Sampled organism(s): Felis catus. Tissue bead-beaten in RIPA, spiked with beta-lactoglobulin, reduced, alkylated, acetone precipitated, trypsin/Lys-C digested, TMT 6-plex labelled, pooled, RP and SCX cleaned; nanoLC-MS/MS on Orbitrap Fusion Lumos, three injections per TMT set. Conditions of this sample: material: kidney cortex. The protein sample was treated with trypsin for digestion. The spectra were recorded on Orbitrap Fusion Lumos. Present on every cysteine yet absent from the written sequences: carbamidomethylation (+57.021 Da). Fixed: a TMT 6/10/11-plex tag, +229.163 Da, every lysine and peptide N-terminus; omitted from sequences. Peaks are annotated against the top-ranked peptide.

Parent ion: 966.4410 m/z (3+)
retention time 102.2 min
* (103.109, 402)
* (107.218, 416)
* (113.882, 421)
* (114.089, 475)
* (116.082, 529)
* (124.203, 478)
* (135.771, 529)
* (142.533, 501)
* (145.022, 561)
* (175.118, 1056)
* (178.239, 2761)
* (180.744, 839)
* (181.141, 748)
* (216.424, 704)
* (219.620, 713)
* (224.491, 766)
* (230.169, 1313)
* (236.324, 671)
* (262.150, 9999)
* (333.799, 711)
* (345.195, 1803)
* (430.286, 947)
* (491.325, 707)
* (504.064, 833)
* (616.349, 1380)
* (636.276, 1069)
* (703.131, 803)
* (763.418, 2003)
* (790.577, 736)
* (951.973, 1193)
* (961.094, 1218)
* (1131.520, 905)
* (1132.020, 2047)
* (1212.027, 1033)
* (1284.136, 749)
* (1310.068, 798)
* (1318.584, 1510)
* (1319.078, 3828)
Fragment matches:
y1	175.118
whole tag	230.169
y2	262.150
b1	345.195
a2	430.286
b4	616.349
y5	636.276
b5	763.418
b15++	951.973
b18++	1131.520
b18++ isotope	1132.020
b21-NH3++	1310.068
b21++	1318.584
b21++ isotope	1319.078
Interpretation: DLTGFPASLNQREEDDEDCVN(+0.98)SR (prob. 40%)
Neutral mass: 2896.301 Da